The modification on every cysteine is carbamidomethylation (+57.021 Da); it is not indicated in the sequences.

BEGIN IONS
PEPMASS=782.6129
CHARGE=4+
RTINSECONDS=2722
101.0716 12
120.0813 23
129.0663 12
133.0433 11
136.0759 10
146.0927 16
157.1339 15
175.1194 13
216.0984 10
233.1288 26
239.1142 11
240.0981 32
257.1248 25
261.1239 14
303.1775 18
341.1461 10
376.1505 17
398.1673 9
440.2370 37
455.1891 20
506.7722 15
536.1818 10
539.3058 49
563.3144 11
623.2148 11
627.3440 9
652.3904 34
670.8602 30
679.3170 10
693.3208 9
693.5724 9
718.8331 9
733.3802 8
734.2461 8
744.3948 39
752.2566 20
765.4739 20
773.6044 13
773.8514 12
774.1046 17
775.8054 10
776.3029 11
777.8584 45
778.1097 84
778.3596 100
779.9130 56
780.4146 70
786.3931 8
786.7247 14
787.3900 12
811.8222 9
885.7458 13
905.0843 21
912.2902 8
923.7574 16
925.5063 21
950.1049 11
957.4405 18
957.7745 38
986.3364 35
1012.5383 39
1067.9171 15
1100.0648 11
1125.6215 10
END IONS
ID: (+43.01)-TAEKPYDCSECGKAFSQLSCLIVHQR
Est. probability: 90%
Modifications: carbamylation on the N-terminus | Elemental formula: C131H207N39O44S3 | Calculated mass: 3126.4321 Da | Precursor mass error: -3.1 ppm | Share of listed intensity explained: 61% | Source protein: Zinc finger protein 35 (ZNF35, P13682) | Protein positions: 413-438 | Species: Homo sapiens | Neutral mass: 3126.422 Da | Stretches of unproven order: T1-A2, E3-K4, P5-K13
Peaks accounted for:
* 778.3596 = p-NH3^4
* 778.1097 = p-H2O^4
* 780.4146 = y13^2 13C
* 779.9130 = y13^2
* 539.3058 = y4
* 744.3948 = y12^2
* 1012.5383 = y8
* 440.2370 = y3
* 652.3904 = y5
* 670.8602 = y11^2
* 233.1288 = PY-CO internal
* 120.0813 = immonium F
* 925.5063 = y7
* 752.2566 = PYDCSE internal
* 765.4739 = y6
* 303.1775 = y2
* 376.1505 = PYD internal
* 506.7722 = y8^2
* 261.1239 = PY internal
* 885.7458 = y22^3
* 175.1194 = y1
* 101.0716 = immonium Q
* 623.2148 = PYDCS internal
* 133.0433 = immonium C(cam)
* 563.3144 = y9^2
* 536.1818 = PYDC internal
* 136.0759 = immonium Y
* 1125.6215 = y9
* 216.0984 = b2
* 627.3440 = y10^2

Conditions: The biological material was derived from Homo sapiens. Sample details: strain: U2OS; material: cells; method: Q Exactive HF; fraction: F5. Dissociation method: HCD.